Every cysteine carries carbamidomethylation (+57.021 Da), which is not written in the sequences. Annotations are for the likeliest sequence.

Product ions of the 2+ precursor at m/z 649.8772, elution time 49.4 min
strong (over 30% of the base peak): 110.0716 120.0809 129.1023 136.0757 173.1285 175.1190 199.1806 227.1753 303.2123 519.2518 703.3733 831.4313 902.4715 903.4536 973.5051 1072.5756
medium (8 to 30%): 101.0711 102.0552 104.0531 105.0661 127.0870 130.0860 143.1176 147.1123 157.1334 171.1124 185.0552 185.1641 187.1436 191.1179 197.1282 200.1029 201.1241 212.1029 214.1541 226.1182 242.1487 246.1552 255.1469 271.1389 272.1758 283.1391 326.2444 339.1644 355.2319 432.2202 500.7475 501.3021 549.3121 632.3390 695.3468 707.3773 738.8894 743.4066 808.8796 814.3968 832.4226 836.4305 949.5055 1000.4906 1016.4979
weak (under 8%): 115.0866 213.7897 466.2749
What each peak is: 101.0711 (Imm-Q); 102.0552 (Imm-E); 175.1190 (y1+); 199.1806 (a2+); 227.1753 (b2+); 242.1487 (VAA internal); 246.1552 (y2+); 271.1389 (AAQ internal); 326.2444 (b3+); 355.2319 (IVAA internal); 432.2202 (y4+); 519.2518 (y5+); 632.3390 (y6+); 703.3733 (y7+); 831.4313 (y8+); 902.4715 (y9+); 973.5051 (y10+); 1072.5756 (y11+)
Best candidate: IIVAAQAISGEAR (99%)
PTMs: none
Monoisotopic mass: 1297.7354 Da
Matched intensity: 43%
Bond coverage: 10 of 12
Measured neutral mass: 1297.740 Da
Order taken from the database: G10-E11

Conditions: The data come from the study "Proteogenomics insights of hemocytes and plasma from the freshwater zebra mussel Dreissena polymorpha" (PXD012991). The sample under study is from Dreissena polymorpha. The protease here was trypsin. Source instrument: Q Exactive.